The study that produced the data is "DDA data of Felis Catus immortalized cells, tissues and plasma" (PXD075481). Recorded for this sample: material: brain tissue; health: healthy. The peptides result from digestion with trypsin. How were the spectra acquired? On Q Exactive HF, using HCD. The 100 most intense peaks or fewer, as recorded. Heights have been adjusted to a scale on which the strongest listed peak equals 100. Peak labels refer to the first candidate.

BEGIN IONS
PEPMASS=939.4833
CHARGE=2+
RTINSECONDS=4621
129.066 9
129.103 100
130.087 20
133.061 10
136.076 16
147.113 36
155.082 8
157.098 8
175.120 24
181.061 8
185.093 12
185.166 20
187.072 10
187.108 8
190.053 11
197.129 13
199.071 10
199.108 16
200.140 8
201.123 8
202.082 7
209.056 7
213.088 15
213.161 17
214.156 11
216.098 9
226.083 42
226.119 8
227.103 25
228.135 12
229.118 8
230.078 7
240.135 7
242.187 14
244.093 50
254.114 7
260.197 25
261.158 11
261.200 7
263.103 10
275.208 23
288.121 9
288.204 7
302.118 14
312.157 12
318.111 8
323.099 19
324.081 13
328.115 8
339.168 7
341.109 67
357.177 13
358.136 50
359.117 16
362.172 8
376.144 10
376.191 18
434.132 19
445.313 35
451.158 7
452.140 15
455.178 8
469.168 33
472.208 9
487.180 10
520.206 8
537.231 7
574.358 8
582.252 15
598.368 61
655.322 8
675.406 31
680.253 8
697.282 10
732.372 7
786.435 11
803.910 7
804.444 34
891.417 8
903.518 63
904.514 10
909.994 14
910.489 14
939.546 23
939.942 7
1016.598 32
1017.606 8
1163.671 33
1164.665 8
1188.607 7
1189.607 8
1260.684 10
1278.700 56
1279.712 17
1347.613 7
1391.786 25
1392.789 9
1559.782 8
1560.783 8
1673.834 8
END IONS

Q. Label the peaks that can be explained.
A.
  147.113 y1
  275.208 y2
  445.313 y4
  574.358 y5
  675.406 y6
  804.444 y7
  903.518 y8
  1016.598 y9
  1163.671 y10
  1278.700 y11
  1391.786 y12
  244.093 b2
  359.117 b3
  487.180 b4
  129.103 y1-18
  130.087 y1-17
  786.435 y7-18
  1260.684 y11-18
  226.083 b2-18
  341.109 b3-18
  469.168 b4-18
  582.252 b5-18
  697.282 b6-18
  216.098 a2
  185.166 int(IV-28)
  187.072 int(EG)
  201.123 int(LD-28)
  202.082 int(ND-28)
  213.161 int(IV)
  229.118 int(LD)
  230.078 int(ND)
  242.187 int(LK)
  263.103 int(DF)
  288.121 int(TEG)
  357.177 int(DQL)
  358.136 int(NDQ)
  376.191 int(LDF)
  472.208 int(DQLD)
  904.514 y8 isotope
  1017.606 y9 isotope
  1164.665 y10 isotope
  1279.712 y11 isotope
  1392.789 y12 isotope

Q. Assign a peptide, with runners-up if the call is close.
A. ENDQLDFIVETEGLKK (very high, 99%)

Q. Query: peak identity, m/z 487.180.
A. That's b4 at m/z 487.180, in other words the first 4 residues (ENDQ), charge 1+.

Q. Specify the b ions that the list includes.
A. b2, b3 and b4.

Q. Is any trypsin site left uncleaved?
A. 1 altogether: after K15.

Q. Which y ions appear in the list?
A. y1, y2, y4, y5, y6, y7, y8, y9, y10, y11 and y12.